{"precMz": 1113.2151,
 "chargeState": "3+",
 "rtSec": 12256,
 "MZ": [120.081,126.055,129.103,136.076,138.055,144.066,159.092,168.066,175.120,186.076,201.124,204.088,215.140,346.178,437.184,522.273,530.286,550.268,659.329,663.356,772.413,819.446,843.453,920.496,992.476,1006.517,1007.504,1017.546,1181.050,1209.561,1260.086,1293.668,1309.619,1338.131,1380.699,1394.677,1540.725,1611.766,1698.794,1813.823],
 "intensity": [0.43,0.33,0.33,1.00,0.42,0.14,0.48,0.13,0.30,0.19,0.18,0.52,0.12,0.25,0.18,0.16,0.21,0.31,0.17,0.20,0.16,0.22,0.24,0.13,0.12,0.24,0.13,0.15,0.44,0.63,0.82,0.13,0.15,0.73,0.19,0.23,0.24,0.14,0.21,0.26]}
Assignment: ISYWLGVTGPSYTVDSAC[Carbamidomethyl]SSSLYALEHAFR
Assignment confidence: 99%
PTMs: carbamidomethylation on C18 | Calculated mass: 3336.5761 Da | Precursor error: +14.2 ppm | Explained intensity: 78% | Bond coverage: 19 of 29 | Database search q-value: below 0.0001 | From protein: Fatty acid synthase (O01678) | Protein positions: 166-195 | Species: Bombyx mori | Neutral mass: 3336.623 Da
What each peak is: 175.120 y1 | 530.286 y4 | 659.329 y5 | 772.413 y6 | 843.453 y7 | 1006.517 y8 | 1293.668 y11 | 1380.699 y12 | 1540.725 y13 | 1611.766 y14 | 1698.794 y15 | 1813.823 y16 | 1181.050 y21++ | 1209.561 y22++ | 1260.086 y23++ | 1309.619 y24++ | 1338.131 y25++ | 1394.677 y26++ | 201.124 b2 | 550.268 b4 | 663.356 b5 | 819.446 b7 | 920.496 b8 | 346.178 b3-H2O | 522.273 a4 | 437.184 internal-SYW | 120.081 imm F | 136.076 imm Y | 159.092 imm W

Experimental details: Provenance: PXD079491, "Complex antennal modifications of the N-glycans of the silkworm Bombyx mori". The analysed material came from Bombyx mori. The sample: extract: HILIC glycopeptide enrichment, trypsin in-solution digest. For digestion, trypsin was used. Instrument and fragmentation method: Q Exactive HF, HCD.